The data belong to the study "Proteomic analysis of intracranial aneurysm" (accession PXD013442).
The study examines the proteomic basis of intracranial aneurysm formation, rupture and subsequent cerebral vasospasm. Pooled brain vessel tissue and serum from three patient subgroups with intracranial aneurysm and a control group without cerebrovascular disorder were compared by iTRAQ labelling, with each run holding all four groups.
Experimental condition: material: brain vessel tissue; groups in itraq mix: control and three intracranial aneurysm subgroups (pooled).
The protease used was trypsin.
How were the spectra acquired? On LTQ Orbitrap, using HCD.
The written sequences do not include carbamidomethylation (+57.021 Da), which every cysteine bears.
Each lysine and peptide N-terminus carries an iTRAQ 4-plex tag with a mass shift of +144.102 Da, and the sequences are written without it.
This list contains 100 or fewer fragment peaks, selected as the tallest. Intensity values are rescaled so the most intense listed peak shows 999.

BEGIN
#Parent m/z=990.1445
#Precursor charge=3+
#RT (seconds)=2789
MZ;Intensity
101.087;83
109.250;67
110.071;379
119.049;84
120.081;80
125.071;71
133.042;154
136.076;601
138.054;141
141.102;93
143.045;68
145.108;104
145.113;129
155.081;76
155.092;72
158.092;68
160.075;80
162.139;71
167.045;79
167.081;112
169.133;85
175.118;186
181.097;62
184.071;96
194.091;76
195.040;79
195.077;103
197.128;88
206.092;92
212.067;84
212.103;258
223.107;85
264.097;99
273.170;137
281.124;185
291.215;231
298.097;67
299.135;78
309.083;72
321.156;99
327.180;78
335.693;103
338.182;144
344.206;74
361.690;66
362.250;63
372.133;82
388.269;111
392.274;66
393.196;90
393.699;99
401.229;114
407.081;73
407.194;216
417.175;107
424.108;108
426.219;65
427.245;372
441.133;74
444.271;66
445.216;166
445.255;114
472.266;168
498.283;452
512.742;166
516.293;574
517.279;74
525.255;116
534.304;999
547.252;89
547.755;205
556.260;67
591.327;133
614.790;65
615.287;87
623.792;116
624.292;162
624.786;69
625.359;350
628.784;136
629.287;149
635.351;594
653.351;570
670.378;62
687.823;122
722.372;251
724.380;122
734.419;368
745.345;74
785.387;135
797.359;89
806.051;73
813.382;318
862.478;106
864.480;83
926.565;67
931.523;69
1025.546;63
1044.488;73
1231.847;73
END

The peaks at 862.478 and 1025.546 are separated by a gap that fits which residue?
The match is tyrosine (Y): gap 163.068, residue mass 163.063.

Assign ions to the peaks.
ion	m/z
y1 +R	175.118
y2 +Y	338.182
y4 +PV	534.304
y5 +T	635.351
y6 +V	734.419
y7 +Q	862.478
y8 +Y	1025.546
b1 +Q	273.170
b2 +A	344.206
b3 +T	445.255
b4 +A	516.293
b5 +H	653.351
b5++	327.180
b6 +C	813.382
b6++	407.194
b8++ +PN	512.742
b9++ +S	556.260
y1-NH3	158.092
y2-NH3	321.156
y4-NH3	517.279
b3-H2O	427.245
b4-H2O	498.283
b9-H2O++	547.252
b10-H2O++	628.784
a5	625.359
a6	785.387
PV-CO internal	169.133
PV internal	197.128
PN internal	212.103
PNS-H2O internal	281.124
HC internal	298.097
PNS internal	299.135
CPN internal	372.133
Imm-H	110.071
Imm-C(cam)	133.042
Imm-Y	136.076
b10-H2O++ iso1	629.287

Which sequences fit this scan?
1) QATAHCPNSYVNNNDIYQVTPVYR, 99%

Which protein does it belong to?
Tubulointerstitial nephritis antigen-like (TINAGL1, Q9GZM7), residues 322 to 345.

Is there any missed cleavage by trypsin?
No missed sites.

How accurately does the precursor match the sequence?
The calculated value is m/z 990.1425, and the resulting error is +2.1 ppm.

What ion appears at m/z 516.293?
The peak at m/z 516.293 is assigned to b4, which represents the first 4 residues (QATA), charge 1+.